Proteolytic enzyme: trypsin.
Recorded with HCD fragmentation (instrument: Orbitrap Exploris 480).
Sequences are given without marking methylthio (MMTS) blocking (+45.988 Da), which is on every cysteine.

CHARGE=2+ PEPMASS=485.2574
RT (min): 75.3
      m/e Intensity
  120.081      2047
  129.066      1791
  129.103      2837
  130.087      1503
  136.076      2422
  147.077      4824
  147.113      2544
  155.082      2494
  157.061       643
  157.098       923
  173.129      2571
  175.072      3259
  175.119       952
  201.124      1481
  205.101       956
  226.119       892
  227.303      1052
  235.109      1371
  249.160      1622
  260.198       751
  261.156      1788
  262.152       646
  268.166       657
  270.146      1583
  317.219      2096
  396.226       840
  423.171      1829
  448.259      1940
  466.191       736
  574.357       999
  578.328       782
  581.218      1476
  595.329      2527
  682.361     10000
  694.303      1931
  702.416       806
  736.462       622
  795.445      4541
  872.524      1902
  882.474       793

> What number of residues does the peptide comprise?
Length: 9 residues.

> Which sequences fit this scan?
1. SSLSFMGIK, probability 99%

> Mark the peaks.
120.081: imm. F
129.103: y1-H2O
130.087: y1-NH3
147.077: a2
147.113: y1
157.061: b2-H2O
173.129: internal-SL-CO
175.072: b2
201.124: internal-SL
235.109: internal-SF
260.198: y2
270.146: b3-H2O
317.219: y3
423.171: internal-SFMG
448.259: y4
595.329: y5
682.361: y6
795.445: y7
882.474: y8